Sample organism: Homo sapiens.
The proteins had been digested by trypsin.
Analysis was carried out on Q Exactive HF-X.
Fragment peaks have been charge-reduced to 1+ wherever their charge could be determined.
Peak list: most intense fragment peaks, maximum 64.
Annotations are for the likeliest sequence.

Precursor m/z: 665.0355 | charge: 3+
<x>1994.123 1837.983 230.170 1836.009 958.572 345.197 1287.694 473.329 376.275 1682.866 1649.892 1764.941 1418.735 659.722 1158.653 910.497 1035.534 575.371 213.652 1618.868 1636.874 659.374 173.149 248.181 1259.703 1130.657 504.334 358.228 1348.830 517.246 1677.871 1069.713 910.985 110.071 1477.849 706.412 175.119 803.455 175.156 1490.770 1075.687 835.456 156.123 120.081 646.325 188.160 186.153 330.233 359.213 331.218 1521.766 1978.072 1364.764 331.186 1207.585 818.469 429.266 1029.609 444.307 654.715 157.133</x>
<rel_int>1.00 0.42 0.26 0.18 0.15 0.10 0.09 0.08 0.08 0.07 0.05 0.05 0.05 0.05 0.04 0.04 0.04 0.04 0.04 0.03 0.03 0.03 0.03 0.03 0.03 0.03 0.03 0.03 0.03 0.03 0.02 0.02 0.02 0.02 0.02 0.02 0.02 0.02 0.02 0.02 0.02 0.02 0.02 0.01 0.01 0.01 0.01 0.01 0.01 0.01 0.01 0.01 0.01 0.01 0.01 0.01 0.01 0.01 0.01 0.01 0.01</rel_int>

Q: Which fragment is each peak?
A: 230.170 = whole tag | 330.233 = a_1 | 345.197 = y_4-NH3²⁺ | 358.228 = b_1 | 376.275 = y_1 | 429.266 = b_2 | 504.334 = y_2 | 575.371 = y_3 | 706.412 = y_4 | 835.456 = y_5 | 958.572 = b_5 | 1029.609 = b_6 | 1035.534 = y_7 | 1130.657 = a_7 | 1158.653 = b_7 | 1207.585 = y_9 | 1259.703 = a_8 | 1287.694 = b_8 | 1418.735 = b_9

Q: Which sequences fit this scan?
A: (tmt)-QAK(tmt)GDAEEMAQK(tmt) (very high)

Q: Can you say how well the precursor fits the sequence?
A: Error in ppm: -3.6 (calculated m/z 665.0379).

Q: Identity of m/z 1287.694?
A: m/z 1287.694, ion b_8, the first 8 residues (QAKGDAEE), charge 1+.

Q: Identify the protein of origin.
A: Band 4.1-like protein 2 (EPB41L2, O43491), residues 124 to 135.